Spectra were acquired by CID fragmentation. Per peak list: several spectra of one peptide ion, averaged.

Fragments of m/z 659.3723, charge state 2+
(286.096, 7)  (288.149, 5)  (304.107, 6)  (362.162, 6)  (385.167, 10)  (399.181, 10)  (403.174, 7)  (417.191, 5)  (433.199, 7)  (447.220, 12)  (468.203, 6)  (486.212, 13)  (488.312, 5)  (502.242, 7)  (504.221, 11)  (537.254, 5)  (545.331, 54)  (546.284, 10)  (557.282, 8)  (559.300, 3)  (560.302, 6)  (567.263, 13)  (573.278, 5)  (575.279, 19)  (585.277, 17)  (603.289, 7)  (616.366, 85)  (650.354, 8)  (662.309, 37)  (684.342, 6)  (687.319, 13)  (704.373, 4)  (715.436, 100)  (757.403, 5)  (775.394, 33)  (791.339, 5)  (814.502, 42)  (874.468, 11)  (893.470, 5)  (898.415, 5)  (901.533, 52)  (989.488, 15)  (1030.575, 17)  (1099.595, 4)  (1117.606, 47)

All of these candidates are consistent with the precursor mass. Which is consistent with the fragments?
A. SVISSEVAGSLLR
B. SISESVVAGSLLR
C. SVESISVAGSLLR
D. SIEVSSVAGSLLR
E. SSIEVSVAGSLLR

Choice B (SISESVVAGSLLR).

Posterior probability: 99%
Interpreted peaks:
488.312: y(4)
545.331: y(5)
616.366: y(6)
715.436: y(7)
814.502: y(8)
901.533: y(9)
1030.575: y(10)
1117.606: y(11)
559.300: y(11)^2+
288.149: b(3)
417.191: b(4)
504.221: b(5)
603.289: b(6)
1099.595: y(11)-H2O
399.181: b(4)-H2O
486.212: b(5)-H2O
585.277: b(6)-H2O
684.342: b(7)-H2O
650.354: parent-H2O^2+
286.096: int. SES-H2O
304.107: int. SES
403.174: int. SESV